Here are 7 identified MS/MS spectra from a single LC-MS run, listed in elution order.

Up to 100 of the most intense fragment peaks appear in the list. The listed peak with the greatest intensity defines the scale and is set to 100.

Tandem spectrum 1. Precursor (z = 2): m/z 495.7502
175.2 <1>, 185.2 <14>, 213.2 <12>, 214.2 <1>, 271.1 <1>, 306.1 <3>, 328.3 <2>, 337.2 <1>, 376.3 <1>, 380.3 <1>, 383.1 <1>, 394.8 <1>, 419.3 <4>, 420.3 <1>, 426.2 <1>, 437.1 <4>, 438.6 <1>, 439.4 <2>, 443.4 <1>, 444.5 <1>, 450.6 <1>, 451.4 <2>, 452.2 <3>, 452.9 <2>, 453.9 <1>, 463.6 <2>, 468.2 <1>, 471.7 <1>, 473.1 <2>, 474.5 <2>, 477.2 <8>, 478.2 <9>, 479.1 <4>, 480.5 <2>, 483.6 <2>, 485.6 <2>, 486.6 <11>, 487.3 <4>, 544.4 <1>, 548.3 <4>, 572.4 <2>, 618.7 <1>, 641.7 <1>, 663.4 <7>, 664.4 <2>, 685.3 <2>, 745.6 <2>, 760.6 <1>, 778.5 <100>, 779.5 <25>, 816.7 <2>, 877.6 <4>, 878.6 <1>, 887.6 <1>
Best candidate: LVDDEIMR (99%)
Precursor mass error: +0.7 ppm
Taxon: Butyrivibrio fibrisolvens
Measured neutral mass: 989.486 Da
Fragment matches: 185.2 (a2); 213.2 (b2); 306.1 (y2); 328.3 (b3); 419.3 (y3); 420.3 (y3 M+1); 486.6 (precursor-H2O++); 548.3 (y4); 663.4 (y5); 664.4 (y5 M+1); 685.3 (b6); 778.5 (y6); 779.5 (y6 M+1); 877.6 (y7); 878.6 (y7 M+1)

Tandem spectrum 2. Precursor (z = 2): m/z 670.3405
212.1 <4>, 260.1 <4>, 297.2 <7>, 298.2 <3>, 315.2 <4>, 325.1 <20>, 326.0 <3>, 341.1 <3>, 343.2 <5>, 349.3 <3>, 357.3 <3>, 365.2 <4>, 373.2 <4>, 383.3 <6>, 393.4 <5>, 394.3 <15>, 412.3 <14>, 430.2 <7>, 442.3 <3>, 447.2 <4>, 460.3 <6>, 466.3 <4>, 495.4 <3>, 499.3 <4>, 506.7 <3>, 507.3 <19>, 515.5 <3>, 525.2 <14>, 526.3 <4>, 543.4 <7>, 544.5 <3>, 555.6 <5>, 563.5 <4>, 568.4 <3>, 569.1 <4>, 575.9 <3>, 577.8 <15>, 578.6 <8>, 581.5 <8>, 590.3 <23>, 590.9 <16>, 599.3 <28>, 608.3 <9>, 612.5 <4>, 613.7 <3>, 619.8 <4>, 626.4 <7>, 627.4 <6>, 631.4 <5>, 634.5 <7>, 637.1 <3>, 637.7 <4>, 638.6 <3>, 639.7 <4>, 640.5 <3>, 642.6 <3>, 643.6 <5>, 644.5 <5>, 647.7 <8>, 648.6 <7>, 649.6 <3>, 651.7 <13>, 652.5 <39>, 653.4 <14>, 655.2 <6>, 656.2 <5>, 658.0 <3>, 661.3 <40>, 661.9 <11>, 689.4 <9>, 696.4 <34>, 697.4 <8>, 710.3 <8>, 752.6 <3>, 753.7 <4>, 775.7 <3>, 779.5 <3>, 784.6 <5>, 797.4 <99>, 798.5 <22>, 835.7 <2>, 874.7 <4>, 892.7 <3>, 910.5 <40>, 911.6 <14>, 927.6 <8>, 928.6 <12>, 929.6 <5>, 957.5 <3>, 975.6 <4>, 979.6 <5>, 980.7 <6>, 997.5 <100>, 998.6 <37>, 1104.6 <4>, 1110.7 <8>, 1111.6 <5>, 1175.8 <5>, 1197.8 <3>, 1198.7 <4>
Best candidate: AASISITDDTFAK (99%)
Precursor mass error: -0.2 ppm
Taxon: Butyrivibrio fibrisolvens
Measured neutral mass: 1338.666 Da
Fragment matches: 212.1 (b3-H2O); 315.2 (a4); 325.1 (b4-H2O); 343.2 (b4); 365.2 (y3); 412.3 (b5-H2O); 430.2 (b5); 466.3 (y4); 525.2 (b6-H2O); 526.3 (b6-H2O M+1); 543.4 (b6); 544.5 (b6 M+1); 581.5 (y5); 599.3 (y11++); 626.4 (b7-H2O); 644.5 (b7); 661.3 (precursor-H2O++); 696.4 (y6); 697.4 (y6 M+1); 779.5 (y7-H2O); 797.4 (y7); 798.5 (y7 M+1); 910.5 (y8); 911.6 (y8 M+1); 957.5 (b10-H2O); 975.6 (b10); 997.5 (y9); 998.6 (y9 M+1); 1104.6 (b11-H2O); 1110.7 (y10); 1111.6 (y10 M+1)

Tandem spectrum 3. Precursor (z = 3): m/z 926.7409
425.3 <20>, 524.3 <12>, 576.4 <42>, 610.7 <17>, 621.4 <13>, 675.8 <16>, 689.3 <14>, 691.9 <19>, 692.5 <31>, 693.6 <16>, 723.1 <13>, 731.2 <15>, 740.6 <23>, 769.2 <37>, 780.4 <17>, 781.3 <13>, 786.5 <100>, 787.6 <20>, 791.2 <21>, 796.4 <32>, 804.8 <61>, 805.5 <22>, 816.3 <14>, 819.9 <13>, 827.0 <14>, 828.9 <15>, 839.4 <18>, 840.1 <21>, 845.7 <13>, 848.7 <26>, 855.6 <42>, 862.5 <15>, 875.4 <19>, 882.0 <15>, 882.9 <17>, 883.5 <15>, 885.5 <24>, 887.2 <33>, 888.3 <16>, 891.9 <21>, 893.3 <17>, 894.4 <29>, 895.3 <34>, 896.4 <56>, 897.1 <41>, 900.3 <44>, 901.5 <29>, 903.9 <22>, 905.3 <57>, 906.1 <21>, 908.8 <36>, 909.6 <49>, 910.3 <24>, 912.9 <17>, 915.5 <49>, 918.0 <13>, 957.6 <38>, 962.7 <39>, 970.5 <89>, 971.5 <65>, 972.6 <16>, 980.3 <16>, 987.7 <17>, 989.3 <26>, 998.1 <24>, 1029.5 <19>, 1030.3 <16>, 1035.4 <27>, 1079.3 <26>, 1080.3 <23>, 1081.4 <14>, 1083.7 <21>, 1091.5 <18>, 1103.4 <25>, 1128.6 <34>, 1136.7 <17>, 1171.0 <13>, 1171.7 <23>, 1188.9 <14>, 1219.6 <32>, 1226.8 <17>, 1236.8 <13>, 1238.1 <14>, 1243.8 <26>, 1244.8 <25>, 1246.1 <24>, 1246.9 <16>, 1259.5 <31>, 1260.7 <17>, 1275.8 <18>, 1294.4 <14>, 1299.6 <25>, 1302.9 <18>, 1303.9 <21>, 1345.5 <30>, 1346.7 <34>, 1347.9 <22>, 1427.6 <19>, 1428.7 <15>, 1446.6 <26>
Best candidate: VM(+15.99)REDNTEVEIM(+15.99)ESIDYSDSDLR (99%)
Precursor mass error: +0.0 ppm
Taxon: Butyrivibrio fibrisolvens
Measured neutral mass: 2777.201 Da
Fragment matches: 692.5 (y6); 693.6 (y6 M+1); 740.6 (b12++); 780.4 (y13++); 804.8 (b13++); 848.7 (b14++); 855.6 (y7); 862.5 (b7); 905.3 (b15++); 962.7 (b16++); 970.5 (y8); 971.5 (y8 M+1); 1083.7 (y9); 1188.9 (y20++ or b20++); 1219.6 (b10); 1246.1 (b21++); 1299.6 (y11); 1302.9 (b22++); 1446.6 (y12)

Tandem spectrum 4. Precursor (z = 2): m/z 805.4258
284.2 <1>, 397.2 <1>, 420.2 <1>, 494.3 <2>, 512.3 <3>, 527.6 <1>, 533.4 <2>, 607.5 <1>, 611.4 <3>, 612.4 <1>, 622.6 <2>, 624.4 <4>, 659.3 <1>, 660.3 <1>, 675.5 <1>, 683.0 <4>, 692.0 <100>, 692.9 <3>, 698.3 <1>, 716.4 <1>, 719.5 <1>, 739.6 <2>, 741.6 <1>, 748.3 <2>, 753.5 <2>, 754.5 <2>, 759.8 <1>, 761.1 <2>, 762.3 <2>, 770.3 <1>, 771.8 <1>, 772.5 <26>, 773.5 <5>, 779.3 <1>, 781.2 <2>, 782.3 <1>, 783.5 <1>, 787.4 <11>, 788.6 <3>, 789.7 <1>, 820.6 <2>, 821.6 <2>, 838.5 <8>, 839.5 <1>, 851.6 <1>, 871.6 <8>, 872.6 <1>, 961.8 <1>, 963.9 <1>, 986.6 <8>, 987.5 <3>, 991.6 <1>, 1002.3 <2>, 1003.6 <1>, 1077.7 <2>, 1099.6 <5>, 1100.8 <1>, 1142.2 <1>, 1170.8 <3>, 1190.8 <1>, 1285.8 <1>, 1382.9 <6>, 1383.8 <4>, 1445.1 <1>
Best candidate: NLPDALDVPAALGSEK (99%)
Precursor mass error: +0.7 ppm
Taxon: Butyrivibrio fibrisolvens
Measured neutral mass: 1608.837 Da
Fragment matches: 494.3 (b5-NH3); 624.4 (b6); 683.0 (y14-H2O++); 692.0 (y14++); 739.6 (b7); 772.5 (y8); 773.5 (y8 M+1); 821.6 (b8-NH3); 838.5 (b8); 839.5 (b8 M+1); 871.6 (y9); 872.6 (y9 M+1); 986.6 (y10); 987.5 (y10 M+1); 1099.6 (y11); 1170.8 (y12); 1382.9 (y14); 1383.8 (y14 M+1)

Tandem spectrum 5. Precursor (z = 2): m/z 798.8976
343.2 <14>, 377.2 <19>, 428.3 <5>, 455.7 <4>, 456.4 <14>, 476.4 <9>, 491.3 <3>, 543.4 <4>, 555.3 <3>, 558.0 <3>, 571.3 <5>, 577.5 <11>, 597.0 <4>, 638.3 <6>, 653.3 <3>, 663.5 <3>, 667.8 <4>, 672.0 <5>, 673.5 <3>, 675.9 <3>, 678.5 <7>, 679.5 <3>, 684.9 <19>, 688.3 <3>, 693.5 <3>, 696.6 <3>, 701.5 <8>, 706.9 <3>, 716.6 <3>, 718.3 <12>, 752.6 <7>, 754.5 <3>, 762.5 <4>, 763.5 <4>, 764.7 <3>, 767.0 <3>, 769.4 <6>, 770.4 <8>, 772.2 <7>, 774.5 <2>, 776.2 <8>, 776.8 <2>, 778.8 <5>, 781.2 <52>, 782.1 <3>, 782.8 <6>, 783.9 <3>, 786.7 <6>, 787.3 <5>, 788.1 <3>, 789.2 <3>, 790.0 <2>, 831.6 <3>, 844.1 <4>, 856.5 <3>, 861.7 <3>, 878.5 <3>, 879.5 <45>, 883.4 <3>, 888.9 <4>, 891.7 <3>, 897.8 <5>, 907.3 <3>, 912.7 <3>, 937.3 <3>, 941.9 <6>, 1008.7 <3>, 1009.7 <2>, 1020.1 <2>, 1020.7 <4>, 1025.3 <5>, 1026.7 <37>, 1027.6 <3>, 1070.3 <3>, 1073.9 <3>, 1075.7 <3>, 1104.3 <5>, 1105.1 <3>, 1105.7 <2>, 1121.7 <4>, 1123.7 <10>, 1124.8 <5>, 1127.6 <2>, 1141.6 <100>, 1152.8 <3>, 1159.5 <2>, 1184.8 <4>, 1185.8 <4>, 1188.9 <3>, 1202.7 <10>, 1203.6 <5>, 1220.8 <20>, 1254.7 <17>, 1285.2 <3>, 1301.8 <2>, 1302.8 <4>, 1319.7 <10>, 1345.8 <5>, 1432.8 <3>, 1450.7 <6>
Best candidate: DLNIDFSNTTVVMK (99%)
Precursor mass error: -3.7 ppm
Taxon: Butyrivibrio fibrisolvens
Measured neutral mass: 1595.781 Da
Fragment matches: 343.2 (b3); 377.2 (y3); 428.3 (a4); 456.4 (b4); 476.4 (y4); 543.4 (a5); 577.5 (y5); 678.5 (y6); 679.5 (y6 M+1); 684.9 (y12++); 718.3 (b6); 774.5 (y7-H2O); 879.5 (y8); 1026.7 (y9); 1027.6 (y9 M+1); 1121.7 (b10); 1123.7 (y10-H2O); 1124.8 (y10-H2O M+1); 1141.6 (y10); 1202.7 (b11-H2O); 1220.8 (b11); 1254.7 (y11); 1301.8 (b12-H2O); 1319.7 (b12); 1432.8 (b13-H2O); 1450.7 (b13)

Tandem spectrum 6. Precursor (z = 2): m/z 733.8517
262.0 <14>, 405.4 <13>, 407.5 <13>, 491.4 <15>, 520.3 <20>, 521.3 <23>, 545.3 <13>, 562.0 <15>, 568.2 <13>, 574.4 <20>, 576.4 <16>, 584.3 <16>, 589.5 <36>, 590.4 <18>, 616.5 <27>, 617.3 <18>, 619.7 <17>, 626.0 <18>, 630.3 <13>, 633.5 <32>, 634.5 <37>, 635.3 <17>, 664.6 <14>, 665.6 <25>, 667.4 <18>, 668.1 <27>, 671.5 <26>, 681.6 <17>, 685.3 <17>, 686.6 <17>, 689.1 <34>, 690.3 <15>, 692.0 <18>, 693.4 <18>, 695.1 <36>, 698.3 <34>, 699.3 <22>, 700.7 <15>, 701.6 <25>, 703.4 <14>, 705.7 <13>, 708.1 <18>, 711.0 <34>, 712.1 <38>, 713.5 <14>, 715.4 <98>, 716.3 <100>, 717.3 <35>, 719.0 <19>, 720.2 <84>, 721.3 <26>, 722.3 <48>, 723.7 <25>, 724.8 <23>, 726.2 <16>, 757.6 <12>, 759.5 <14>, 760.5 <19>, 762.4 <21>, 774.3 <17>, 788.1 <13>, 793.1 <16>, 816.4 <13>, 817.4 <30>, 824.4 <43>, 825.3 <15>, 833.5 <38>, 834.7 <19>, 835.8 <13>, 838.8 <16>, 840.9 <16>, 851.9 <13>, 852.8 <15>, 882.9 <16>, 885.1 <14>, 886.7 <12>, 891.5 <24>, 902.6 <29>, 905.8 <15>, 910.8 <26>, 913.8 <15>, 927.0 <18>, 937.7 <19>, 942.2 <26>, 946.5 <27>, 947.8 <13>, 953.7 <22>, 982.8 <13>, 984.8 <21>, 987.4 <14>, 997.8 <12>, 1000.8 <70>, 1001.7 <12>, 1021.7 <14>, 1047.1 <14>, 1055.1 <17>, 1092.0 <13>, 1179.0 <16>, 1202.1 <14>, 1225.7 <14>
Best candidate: ELDYLLSIDDDR (90%)
Precursor mass error: -3.3 ppm
Taxon: Butyrivibrio fibrisolvens
Measured neutral mass: 1465.689 Da
Fragment matches: 405.4 (y3); 520.3 (y4); 521.3 (b4); 633.5 (y5); 634.5 (b5); 635.3 (b5 M+1); 720.2 (y6); 721.3 (y6 M+1); 816.4 (b7-H2O or y7-NH3); 833.5 (y7); 946.5 (y8)

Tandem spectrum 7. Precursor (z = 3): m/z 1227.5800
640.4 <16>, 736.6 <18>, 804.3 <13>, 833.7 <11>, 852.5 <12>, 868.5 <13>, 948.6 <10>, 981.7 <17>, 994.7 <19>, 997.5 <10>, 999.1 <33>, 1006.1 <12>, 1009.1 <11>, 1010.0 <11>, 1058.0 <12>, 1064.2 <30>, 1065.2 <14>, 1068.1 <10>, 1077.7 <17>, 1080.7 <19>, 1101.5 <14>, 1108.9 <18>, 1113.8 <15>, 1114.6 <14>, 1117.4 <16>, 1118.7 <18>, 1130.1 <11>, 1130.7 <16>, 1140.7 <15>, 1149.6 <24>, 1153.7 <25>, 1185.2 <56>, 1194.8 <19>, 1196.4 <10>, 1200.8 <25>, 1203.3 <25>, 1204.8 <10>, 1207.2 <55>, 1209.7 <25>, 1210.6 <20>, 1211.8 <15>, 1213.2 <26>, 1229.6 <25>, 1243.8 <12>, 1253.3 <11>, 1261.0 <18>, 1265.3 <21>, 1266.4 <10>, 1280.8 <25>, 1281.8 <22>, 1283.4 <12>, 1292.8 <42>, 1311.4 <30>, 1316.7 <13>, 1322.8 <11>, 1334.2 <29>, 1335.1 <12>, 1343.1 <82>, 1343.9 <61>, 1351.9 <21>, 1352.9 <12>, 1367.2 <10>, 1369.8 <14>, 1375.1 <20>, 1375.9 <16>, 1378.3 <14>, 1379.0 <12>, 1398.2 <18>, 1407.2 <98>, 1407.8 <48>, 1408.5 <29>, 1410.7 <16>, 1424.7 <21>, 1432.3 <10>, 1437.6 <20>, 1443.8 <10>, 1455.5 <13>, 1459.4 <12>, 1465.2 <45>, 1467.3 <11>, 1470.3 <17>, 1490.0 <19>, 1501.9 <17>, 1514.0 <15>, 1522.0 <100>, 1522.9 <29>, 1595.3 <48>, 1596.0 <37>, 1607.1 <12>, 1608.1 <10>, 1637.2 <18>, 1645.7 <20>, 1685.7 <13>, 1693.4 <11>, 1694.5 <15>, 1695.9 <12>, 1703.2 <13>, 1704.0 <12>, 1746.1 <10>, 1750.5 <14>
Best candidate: YLDTFNDGATNTAATEEM(+15.99)IAALAGDNSEAATFIKK (90%)
Precursor mass error: -0.5 ppm
Taxon: Butyrivibrio fibrisolvens
Measured neutral mass: 3679.718 Da
Fragment matches: 640.4 (b5); 981.7 (b18++); 994.7 (y9); 997.5 (b9); 1113.8 (y21++); 1229.6 (b24++); 1280.8 (y12); 1281.8 (y12 M+1); 1343.1 (y26++); 1378.3 (y27++); 1407.2 (y28++); 1437.6 (b14-H2O); 1595.3 (y31++); 1685.7 (b16)

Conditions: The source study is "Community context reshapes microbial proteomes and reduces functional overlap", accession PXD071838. Proteolysis: trypsin. Fragmentation | CID. Fragment tolerance: 0.5 m/z.